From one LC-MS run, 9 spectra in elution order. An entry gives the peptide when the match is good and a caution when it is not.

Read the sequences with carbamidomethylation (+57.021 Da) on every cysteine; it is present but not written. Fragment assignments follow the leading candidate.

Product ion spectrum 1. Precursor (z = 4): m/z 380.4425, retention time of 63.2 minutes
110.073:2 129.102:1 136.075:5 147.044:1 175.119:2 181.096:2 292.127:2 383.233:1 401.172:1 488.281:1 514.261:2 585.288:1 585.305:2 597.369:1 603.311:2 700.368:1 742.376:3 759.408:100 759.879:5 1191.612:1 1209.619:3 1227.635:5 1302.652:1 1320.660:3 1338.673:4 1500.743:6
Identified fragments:
y3 +VHK	383.23
y5 +TI	597.37
y12	1227.64
b2 +YQ	292.13
y1-H2O	129.10
y12-H2O	1209.62
y13-NH3	1338.67
precursor++	759.88
imm H	110.07
imm Y	136.08
Proposed sequence: YQGGHNAGHTIVHK [0.60]; alternatively other [0.40]
Neutral mass: 1517.741 Da

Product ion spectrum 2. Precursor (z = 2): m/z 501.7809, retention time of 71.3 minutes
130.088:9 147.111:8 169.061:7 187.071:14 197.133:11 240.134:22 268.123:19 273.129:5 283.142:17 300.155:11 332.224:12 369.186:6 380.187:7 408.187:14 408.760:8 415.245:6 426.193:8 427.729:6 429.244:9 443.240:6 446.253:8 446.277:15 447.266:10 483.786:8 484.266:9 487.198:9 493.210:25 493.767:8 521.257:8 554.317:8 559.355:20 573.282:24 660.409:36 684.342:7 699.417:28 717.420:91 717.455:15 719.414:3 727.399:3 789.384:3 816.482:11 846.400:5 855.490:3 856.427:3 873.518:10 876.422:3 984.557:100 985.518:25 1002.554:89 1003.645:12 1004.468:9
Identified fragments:
y1 +K	147.11
y3 +GK	332.22
y4 +N	446.28
y5 +I	559.36
y6 +T	660.41
y7 +G	717.42
y8 +V	816.48
y9 +G	873.52
b2 +EG	187.07
y1-NH3	130.09
y4-NH3	429.24
y7-H2O	699.42
y9-H2O	855.49
b2-H2O	169.06
b5-H2O	426.19
precursor	1002.55
Proposed sequence: EGVGTINGKK [0.99]
Mods: none
Neutral mass: 1001.547 Da

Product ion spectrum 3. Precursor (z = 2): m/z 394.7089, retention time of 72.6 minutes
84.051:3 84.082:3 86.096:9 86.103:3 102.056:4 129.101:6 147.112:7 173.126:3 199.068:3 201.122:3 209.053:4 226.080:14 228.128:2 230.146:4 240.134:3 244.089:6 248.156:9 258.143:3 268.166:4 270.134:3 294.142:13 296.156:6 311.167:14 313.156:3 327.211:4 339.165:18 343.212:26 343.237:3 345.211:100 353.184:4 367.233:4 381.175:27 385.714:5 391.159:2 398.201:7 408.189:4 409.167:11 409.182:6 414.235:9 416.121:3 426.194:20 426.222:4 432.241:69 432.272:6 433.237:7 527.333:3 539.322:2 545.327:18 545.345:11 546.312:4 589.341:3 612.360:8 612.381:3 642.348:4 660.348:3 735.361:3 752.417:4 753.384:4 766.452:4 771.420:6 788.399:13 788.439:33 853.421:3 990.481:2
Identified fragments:
y1 +K	147.11
y2 +T	248.16
y3 +P	345.21
y4 +S	432.24
y5 +L	545.33
b2 +EN	244.09
y1-H2O	129.10
y2-H2O	230.15
y4-H2O	414.24
y6-NH3	642.35
b2-H2O	226.08
b3-H2O	339.17
b4-H2O	426.19
a1	102.06
int. LS-CO	173.13
int. LS	201.12
imm L/I	86.10
Proposed sequence: ENLSPTK [0.99]
Mods: none
Neutral mass: 787.403 Da

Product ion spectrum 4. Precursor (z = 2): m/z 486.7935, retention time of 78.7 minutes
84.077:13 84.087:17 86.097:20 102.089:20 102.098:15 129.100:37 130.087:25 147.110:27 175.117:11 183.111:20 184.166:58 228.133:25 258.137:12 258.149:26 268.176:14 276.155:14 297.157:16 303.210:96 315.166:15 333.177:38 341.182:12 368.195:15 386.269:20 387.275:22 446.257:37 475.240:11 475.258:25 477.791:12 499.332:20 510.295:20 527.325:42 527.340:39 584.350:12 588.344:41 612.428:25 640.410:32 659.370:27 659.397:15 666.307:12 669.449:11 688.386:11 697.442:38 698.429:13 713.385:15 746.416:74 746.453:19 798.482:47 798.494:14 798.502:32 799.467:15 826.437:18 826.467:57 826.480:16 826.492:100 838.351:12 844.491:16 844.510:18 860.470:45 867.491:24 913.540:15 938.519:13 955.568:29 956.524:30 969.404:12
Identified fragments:
y1 +K	147.11
y2 +E	276.16
y3 +G	333.18
y4 +L	446.26
y6 +LE	688.39
b4	527.33
b5 +L	640.41
b6 +G	697.44
b7 +E	826.48
y1-H2O	129.10
y1-NH3	130.09
y2-H2O	258.15
y3-H2O	315.17
y7-H2O	798.48
y7-NH3	799.47
b2-NH3	268.18
b4-NH3	510.30
a4	499.33
precursor-H2O++	477.79
imm L/I	86.10
Proposed sequence: RKLELGEK [0.95]
Mods: none
Neutral mass: 971.572 Da

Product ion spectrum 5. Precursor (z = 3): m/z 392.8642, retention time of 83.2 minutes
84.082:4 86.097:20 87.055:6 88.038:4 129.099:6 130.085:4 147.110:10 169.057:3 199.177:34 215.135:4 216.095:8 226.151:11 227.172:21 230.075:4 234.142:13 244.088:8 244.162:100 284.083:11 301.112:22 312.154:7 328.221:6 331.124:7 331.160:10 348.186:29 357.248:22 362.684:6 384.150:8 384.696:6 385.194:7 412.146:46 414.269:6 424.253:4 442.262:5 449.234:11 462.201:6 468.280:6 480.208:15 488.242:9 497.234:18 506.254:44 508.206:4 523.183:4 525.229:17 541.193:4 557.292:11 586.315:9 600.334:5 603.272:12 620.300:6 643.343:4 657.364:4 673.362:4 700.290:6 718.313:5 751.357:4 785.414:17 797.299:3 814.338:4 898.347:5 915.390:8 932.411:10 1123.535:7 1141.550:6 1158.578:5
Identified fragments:
y1 +K	147.11
y2 +S	234.14
y3 +N	348.19
y4 +T	449.23
y5 +G	506.25
y6 +N	620.30
b2 +LL	227.17
b3 +T	328.22
b4 +N	442.26
b5 +D	557.29
y1-NH3	130.09
y3-NH3	331.16
y5-H2O	488.24
y6-NH3	603.27
y7-NH3	718.31
y9-H2O	932.41
b4-H2O	424.25
a2	199.18
a4	414.27
int. TND	331.12
imm K-NH3	84.08
imm L/I	86.10
imm N	87.06
imm D	88.04
Proposed sequence: LLTNDNGTNSK [0.99]
Mods: none
Neutral mass: 1175.571 Da

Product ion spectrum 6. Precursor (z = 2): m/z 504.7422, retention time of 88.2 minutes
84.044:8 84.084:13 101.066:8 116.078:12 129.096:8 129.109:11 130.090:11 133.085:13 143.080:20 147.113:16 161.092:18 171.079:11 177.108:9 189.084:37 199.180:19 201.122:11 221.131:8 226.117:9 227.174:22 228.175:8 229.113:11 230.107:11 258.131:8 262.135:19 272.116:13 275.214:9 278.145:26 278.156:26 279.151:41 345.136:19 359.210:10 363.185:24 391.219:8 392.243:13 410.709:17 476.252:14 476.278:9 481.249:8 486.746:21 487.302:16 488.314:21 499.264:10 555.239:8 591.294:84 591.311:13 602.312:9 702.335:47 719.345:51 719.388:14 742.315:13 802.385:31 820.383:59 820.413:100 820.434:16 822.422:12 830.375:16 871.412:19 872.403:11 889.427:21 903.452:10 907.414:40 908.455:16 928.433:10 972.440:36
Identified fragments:
y1 +K	147.11
y2 +D	262.14
y3 +T	363.19
y4 +L	476.28
y5 +D	591.29
y6 +Q	719.35
y7 +T	820.41
y7++	410.71
y8 +S	907.41
b2 +TS	189.08
y6-NH3	702.34
y7-H2O	802.39
y8-H2O	889.43
b2-H2O	171.08
a2	161.09
int. TQD	345.14
imm Q-NH3	84.04
Proposed sequence: TSTQDLTDK [0.99]
Mods: none
Neutral mass: 1007.470 Da

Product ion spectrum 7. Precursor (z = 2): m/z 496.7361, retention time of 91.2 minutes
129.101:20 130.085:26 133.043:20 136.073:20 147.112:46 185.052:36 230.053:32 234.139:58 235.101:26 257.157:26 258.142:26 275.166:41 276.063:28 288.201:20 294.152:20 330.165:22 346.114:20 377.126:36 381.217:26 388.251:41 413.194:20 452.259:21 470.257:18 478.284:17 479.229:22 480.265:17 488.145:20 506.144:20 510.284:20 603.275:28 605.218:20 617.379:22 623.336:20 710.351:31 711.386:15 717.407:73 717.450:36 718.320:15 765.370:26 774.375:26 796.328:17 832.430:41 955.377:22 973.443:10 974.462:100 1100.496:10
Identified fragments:
y1 +K	147.11
y2 +Q	275.17
y3 +I	388.25
y6 +TEV	717.41
y7 +D	832.43
b2 +CD	276.06
b4 +TE	506.14
b5 +V	605.22
y1-H2O	129.10
y1-NH3	130.09
y2-H2O	257.16
y2-NH3	258.14
b4-H2O	488.15
a1	133.04
int. TEV	330.17
int. EVIQ	470.26
Proposed sequence: CDTEVIQK [0.99]
Mods: only the fixed ones
Neutral mass: 991.458 Da

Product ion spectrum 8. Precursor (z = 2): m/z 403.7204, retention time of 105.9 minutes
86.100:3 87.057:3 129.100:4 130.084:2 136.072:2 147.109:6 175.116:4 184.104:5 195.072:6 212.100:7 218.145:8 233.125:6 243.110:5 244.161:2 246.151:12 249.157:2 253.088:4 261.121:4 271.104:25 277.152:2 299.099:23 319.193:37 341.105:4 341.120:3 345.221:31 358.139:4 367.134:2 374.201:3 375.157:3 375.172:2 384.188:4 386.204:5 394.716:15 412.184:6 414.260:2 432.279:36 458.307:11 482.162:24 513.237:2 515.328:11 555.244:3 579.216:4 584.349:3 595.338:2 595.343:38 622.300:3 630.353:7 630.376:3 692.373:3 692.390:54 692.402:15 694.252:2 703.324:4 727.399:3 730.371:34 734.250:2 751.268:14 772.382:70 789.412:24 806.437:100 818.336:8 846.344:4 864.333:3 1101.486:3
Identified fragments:
y2 +AK	218.15
y3 +T	319.19
y4 +I	432.28
y5 +Y	595.34
y6 +P	692.40
b2 +NP	212.10
b3 +Y	375.17
y1-H2O	129.10
y1-NH3	130.08
b2-NH3	195.07
b3-NH3	358.14
a1	87.06
a2	184.10
precursor-H2O++	394.72
precursor	806.44
Proposed sequence: NPYITAK [0.95]
Mods: none
Neutral mass: 805.426 Da

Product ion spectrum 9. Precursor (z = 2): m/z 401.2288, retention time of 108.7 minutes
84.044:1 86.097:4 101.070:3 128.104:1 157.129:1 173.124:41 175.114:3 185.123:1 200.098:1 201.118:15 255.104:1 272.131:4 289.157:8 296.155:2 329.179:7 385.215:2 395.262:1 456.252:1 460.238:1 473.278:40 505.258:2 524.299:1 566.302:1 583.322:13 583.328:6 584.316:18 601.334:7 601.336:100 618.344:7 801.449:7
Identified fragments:
y2 +NR	289.16
y4 +AL	473.28
y5 +Q	601.34
b3 +SIQ	329.18
y2-NH3	272.13
y3-NH3	385.22
y4-NH3	456.25
y5-NH3	584.32
imm Q-NH3	84.04
imm L/I	86.10
imm Q	101.07
Proposed sequence: SIQALNR [0.95]
Mods: none
Neutral mass: 800.443 Da

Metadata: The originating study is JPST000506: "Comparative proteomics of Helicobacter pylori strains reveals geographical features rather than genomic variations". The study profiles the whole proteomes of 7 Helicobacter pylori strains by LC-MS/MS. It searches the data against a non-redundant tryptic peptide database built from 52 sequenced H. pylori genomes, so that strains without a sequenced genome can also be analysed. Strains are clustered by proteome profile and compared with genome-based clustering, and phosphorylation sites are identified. The sample: organism: Helicobacter pylori. Enzyme: trypsin.